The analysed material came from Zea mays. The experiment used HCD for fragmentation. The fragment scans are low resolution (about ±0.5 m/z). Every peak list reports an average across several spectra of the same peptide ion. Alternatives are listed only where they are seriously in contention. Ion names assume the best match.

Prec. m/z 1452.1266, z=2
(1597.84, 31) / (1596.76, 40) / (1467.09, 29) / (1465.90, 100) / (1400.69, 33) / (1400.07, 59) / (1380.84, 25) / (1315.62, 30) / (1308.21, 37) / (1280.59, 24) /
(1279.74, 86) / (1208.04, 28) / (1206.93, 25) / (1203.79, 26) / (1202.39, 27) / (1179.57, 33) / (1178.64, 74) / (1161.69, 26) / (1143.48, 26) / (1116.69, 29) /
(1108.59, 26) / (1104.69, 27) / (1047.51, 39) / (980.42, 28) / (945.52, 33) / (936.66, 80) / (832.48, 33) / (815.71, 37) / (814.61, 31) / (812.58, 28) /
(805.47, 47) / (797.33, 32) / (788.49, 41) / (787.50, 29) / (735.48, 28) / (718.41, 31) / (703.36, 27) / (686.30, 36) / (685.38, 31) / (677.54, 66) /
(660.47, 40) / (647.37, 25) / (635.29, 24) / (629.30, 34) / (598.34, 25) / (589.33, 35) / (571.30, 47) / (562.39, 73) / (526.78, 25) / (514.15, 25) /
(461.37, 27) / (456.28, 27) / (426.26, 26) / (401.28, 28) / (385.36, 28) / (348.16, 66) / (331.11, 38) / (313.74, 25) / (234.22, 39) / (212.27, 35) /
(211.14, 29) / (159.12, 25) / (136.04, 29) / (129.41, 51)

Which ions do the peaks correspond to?
159.12 imm W, 234.22 y2, 348.16 y3, 461.37 y4, 562.39 y5, 571.30 b6-H2O, 589.33 b6, 677.54 y6, 685.38 b7-H2O, 686.30 b7-NH3, 703.36 b7, 787.50 y7-H2O, 788.49 y7-NH3, 805.47 y7, 832.48 b8, 936.66 y8 or y15++, 945.52 b9, 1161.69 y10-NH3 or b11-H2O, 1178.64 y10, 1279.74 y11, 1280.59 y11 isotope, 1465.90 y12, 1467.09 y12 isotope, 1596.76 y13, 1597.84 y13 isotope

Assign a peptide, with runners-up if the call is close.
DDEGTANELSFQMWTNQMQDTLNSK
Chance of being right: 99%

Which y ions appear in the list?
y2, y3, y4, y5, y6, y7, y10, y11, y12 and y13.